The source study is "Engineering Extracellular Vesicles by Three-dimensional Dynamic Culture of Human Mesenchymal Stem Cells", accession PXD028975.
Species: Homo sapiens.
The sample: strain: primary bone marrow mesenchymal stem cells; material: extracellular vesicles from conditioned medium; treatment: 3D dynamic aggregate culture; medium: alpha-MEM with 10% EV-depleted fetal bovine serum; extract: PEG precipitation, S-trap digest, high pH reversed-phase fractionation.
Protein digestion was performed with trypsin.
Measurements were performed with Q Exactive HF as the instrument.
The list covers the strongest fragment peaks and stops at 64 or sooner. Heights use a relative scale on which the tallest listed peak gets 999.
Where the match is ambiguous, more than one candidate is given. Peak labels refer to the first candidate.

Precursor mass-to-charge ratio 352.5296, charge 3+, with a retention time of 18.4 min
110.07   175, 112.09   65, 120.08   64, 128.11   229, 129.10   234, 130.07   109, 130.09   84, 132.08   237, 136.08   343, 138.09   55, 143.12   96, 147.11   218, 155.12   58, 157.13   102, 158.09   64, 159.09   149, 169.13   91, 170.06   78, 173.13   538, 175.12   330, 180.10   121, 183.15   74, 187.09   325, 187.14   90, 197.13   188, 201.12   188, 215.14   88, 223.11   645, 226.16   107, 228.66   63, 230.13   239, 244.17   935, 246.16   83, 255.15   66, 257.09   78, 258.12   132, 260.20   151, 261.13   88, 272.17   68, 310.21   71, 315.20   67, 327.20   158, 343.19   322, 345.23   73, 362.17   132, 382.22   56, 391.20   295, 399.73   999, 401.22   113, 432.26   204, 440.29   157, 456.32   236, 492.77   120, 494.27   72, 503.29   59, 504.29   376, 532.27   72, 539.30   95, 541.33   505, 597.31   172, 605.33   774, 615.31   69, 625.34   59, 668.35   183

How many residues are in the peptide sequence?
A total of 9 residues.

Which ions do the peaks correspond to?
175.12: y1, 401.22: y3, 343.19: y6 2+, 399.73: y7 2+, 492.77: y8 2+, 258.12: b2, 158.09: y1-NH3, 539.30: y4-H2O, 597.31: y5-NH3, 668.35: y6-NH3, 230.13: a2, 112.09: Imm-R-NH3, 159.09: Imm-W

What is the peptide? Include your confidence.
- AWLAGRPER | secure

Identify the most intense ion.
The peak at m/z 399.73 comes from y7 2+, that is, the last 7 residues (LAGRPER), charge 2+.

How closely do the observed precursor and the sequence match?
-0.2 ppm, based on a calculated m/z of 352.5297.

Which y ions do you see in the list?
y1, y3, y6, y7 and y8.

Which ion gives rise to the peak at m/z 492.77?
The peak at m/z 492.77 belongs to y8 2+, i.e. the last 8 residues (WLAGRPER), charge 2+.